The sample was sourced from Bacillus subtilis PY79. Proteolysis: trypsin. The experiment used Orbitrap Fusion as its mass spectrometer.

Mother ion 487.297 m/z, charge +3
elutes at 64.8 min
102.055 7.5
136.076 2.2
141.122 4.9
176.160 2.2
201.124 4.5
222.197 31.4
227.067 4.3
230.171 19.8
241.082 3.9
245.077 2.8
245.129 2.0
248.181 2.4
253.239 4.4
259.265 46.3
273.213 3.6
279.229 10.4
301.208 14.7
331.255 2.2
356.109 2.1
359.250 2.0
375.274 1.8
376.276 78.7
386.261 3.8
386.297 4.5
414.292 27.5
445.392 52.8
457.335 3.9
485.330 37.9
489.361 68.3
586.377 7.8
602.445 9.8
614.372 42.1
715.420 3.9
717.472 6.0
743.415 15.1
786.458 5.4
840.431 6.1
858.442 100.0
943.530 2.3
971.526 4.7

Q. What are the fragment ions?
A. 376.276 -> y1 +K[+229.1629]; 489.361 -> y2 +L; 602.445 -> y3 +L; 717.472 -> y4 +D; 301.208 -> b1 +[+229.1629]-A; 414.292 -> b2 +L; 485.330 -> b3 +A; 614.372 -> b4 +E; 743.415 -> b5 +E; 858.442 -> b6 +D; 971.526 -> b7 +L; 359.250 -> y1-NH3; 840.431 -> b6-H2O; 273.213 -> a1; 386.297 -> a2; 457.335 -> a3; 586.377 -> a4; 715.420 -> a5; 943.530 -> a7; 227.067 -> int(ED-H2O); 245.077 -> int(ED); 102.055 -> Imm-E; 230.171 -> tag ion

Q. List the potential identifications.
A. [+229.1629]-ALAEEDLLK[+229.1629], probability 0.99